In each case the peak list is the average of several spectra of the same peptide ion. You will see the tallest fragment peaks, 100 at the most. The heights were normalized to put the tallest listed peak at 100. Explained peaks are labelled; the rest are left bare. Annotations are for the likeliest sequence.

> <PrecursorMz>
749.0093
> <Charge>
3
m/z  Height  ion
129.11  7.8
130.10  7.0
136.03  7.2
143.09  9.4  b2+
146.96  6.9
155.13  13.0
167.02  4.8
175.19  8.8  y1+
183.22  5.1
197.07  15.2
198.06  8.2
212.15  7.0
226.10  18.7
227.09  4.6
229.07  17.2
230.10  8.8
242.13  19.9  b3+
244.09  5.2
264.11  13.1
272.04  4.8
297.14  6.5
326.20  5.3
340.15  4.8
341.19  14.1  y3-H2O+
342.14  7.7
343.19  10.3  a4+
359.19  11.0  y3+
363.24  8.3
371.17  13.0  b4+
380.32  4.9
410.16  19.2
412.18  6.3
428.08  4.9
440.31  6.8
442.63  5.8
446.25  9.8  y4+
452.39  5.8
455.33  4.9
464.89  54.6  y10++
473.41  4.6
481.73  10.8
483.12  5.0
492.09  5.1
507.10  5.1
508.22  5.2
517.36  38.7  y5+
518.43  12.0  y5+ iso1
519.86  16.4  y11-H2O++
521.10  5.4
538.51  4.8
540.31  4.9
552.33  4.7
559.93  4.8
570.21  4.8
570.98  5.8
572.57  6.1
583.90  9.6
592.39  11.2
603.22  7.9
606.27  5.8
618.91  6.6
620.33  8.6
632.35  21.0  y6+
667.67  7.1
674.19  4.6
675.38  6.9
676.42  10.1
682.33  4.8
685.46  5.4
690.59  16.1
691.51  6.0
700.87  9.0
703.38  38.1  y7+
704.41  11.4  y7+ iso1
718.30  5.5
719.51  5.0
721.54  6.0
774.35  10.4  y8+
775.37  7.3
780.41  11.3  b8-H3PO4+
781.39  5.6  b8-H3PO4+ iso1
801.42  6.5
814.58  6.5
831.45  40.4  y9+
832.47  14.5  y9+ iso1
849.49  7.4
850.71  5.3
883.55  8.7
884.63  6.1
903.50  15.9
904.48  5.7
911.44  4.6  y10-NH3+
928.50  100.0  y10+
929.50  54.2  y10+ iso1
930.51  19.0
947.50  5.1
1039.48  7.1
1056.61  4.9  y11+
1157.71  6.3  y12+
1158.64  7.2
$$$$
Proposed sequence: AAVEPDQS[+79.9663]PITQPGAADASPSR [0.80]; or AAVEPDQSPIT[+79.9663]QPGAADASPSR [0.20]
The peaks do not settle the modification site.

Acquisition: The origin of the sample is Zea mays. Dissociation method: HCD. Fragment m/z values are accurate only to about 0.5.